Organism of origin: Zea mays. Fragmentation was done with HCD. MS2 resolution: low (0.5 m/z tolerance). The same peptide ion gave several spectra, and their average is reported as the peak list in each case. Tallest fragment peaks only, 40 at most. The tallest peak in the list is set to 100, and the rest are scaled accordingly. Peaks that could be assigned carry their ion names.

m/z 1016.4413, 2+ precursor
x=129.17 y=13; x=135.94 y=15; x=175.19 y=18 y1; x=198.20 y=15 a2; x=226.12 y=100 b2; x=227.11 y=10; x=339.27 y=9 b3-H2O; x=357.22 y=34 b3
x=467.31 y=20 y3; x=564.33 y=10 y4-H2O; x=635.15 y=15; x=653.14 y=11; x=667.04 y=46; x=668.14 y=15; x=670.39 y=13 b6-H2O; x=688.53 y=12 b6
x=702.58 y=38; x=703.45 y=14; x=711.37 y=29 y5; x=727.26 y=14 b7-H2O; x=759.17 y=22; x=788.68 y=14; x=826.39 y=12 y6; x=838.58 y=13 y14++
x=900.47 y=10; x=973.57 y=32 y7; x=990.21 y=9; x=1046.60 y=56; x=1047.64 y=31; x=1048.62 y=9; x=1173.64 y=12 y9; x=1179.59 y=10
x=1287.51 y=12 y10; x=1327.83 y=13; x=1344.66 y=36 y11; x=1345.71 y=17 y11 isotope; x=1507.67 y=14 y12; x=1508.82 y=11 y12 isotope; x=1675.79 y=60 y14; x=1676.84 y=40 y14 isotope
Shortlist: {"PQMPAYGNTVFDEDYER": 0.99}
Modifications: none; Elemental formula: C89H126N22O31S; Theoretical neutral mass: 2030.8680 Da; Order not shown by the fragments: P1-Q2, P4-A5, T9-V10, E13-D14, Y15-E16